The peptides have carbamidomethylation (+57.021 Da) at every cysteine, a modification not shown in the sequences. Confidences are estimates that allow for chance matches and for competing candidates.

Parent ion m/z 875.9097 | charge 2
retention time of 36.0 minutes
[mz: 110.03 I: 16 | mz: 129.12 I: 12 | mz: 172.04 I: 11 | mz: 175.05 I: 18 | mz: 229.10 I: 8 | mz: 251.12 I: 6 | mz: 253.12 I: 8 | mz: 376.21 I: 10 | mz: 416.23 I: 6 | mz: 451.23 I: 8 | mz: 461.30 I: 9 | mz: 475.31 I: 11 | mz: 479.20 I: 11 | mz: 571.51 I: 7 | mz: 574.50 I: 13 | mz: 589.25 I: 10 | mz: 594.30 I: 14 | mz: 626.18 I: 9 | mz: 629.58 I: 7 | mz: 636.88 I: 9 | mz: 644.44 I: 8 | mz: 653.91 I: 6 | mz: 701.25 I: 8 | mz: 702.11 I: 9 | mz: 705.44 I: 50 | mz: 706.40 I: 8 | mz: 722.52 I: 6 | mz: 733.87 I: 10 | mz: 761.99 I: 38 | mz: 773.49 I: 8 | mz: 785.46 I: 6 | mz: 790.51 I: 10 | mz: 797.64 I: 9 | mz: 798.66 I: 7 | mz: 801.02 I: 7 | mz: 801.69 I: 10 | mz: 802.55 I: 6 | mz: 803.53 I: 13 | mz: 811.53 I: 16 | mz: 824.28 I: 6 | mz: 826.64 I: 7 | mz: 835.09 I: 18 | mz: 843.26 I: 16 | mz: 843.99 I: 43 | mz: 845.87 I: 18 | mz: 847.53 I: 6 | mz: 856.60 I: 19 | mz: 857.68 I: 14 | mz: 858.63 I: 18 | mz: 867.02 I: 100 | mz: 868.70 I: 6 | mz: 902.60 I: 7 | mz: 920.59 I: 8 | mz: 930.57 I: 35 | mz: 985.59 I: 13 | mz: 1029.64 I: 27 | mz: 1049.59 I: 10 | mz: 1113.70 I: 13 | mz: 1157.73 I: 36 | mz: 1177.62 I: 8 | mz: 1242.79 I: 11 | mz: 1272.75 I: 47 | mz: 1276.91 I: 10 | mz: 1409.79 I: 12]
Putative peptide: GNLCEKEM[Oxidation]EVEQLR (99%)
PTMs: oxidation on M8
Chemical formula: C70H119N21O27S2
Intensity explained: 25%
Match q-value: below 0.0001
Source protein: Uncharacterized protein (TGME49_230340, S8GB40)
Location: 403-416
Taxon: Toxoplasma gondii
Identified fragments:
175.05,y1
416.23,y3
644.44,y5
773.49,y6
920.59,y7
1049.59,y8
1177.62,y9
589.25,y9 2+
653.91,y10 2+
733.87,y11 2+
790.51,y12 2+
847.53,y13 2+
172.04,b2
702.11,b6
902.60,y7-H2O
867.02,precursor-H2O 2+

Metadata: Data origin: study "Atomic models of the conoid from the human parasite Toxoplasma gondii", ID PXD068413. Species sampled: Toxoplasma gondii. Proteins were subjected to digestion with trypsin. The experiment used Orbitrap Eclipse as its mass spectrometer. MS2 resolution: low (0.5 m/z tolerance).